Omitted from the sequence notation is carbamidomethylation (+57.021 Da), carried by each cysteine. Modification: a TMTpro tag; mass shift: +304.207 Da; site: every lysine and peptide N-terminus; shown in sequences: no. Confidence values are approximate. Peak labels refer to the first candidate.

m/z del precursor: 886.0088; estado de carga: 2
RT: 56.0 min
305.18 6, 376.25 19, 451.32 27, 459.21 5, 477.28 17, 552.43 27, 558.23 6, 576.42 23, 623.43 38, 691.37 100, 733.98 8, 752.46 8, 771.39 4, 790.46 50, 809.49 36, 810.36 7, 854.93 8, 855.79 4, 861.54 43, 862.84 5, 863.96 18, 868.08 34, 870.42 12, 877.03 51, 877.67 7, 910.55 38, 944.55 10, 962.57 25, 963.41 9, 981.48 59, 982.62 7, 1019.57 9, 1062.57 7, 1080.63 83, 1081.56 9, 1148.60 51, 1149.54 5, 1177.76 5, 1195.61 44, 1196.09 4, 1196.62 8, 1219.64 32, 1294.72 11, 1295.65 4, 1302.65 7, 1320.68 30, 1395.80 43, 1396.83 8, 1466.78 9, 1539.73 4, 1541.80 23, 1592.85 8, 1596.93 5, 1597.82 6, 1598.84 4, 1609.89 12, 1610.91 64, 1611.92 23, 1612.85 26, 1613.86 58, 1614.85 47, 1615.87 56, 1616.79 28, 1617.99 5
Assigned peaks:
451.32  y1
552.43  y2
623.43  y3
752.46  y4
809.49  y5
910.55  y6
981.48  y7
1080.63  y8
1195.61  y9
1294.72  y10
1395.80  y11
376.25  b1
477.28  b2
576.42  b3
691.37  b4
790.46  b5
861.54  b6
962.57  b7
1019.57  b8
1148.60  b9
1219.64  b10
1320.68  b11
1062.57  y8-H2O
1177.76  y9-H2O
459.21  b2-H2O
558.23  b3-H2O
944.55  b7-H2O
1302.65  b11-H2O
877.03  parent-H2O^2
810.36  y5 M+1
963.41  b7 M+1
982.62  y7 M+1
1081.56  y8 M+1
1149.54  b9 M+1
1295.65  y10 M+1
1396.83  y11 M+1
Matches: {"ATVDVATGEATK": "99%"}
Modified residues: only the fixed ones
Calculated mass: 1770.0020 Da
Mass error: +0.6 ppm
Intensity explained: 66%
Cleavages seen: 11 of 11
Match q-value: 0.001
Protein match: Chorismate synthase (aroC, A0A291Q388)
Taxon: Streptomyces formicae
Residues the ladder does not order: none

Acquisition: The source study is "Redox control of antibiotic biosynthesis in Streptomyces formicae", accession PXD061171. The sample comes from Streptomyces formicae. Sample details: material: whole-cell biomass; medium: SFM agar; time: 5 days growth. Cleavage enzyme: trypsin. The instrument was Orbitrap Eclipse, and the fragmentation method was CID. Fragment tolerance: 0.5 m/z.